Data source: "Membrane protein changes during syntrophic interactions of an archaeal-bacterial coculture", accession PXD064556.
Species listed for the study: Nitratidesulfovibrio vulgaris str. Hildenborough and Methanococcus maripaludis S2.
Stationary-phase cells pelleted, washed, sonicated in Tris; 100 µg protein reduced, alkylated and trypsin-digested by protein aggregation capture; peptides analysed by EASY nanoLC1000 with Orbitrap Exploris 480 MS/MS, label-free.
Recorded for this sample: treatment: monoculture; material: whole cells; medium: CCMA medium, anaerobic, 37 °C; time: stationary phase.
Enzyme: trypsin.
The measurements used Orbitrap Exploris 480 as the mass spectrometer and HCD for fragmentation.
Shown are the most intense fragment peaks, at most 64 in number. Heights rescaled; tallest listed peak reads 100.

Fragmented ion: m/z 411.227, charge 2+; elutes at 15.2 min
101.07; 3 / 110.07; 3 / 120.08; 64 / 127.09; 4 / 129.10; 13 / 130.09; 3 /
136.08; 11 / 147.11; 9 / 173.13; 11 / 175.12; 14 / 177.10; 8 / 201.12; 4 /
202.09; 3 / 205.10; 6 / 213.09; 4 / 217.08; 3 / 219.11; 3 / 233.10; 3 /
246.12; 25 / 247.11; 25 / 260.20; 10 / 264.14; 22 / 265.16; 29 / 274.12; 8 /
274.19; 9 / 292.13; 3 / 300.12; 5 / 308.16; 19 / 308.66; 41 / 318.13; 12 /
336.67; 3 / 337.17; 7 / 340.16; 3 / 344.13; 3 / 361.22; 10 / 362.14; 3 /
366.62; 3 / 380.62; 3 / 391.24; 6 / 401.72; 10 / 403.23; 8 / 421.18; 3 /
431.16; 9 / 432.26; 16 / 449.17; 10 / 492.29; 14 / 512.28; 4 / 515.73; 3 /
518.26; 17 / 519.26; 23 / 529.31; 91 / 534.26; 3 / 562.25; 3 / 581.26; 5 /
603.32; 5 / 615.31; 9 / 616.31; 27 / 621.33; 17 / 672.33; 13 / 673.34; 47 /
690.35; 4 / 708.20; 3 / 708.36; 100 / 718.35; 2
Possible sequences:
1) ISETMIK [firm, 99%]
Mods: none | Chemical formula: C35H64N8O12S | Calculated monoisotopic mass: 820.4364 Da | Matched intensity: 27% | Source protein: HD phosphohydrolase family member (MMP0174, Q6M0U4) | Taxon: Methanococcus maripaludis | Order not fixed by the main ion series: none
Ions assigned:
- 129.10: y1-H2O
- 130.09: y1-NH3
- 147.11: y1
- 173.13: a2
- 201.12: b2
- 260.20: y2
- 300.12: int. SET-H2O
- 318.13: int. SET
- 344.13: int. ETM-H2O
- 362.14: int. ETM
- 391.24: y3
- 449.17: int. SETM
- 492.29: y4
- 534.26: a5
- 562.25: b5
- 603.32: y5-H2O
- 621.33: y5
- 690.35: y6-H2O
- 708.36: y6
Probably mixed in: FGPDEVR, 2+, precursor 410.20. Ions: y1 175.12, b2 205.10, y2 274.19, y3 403.23, y4 518.26, y5 615.31, y6 672.33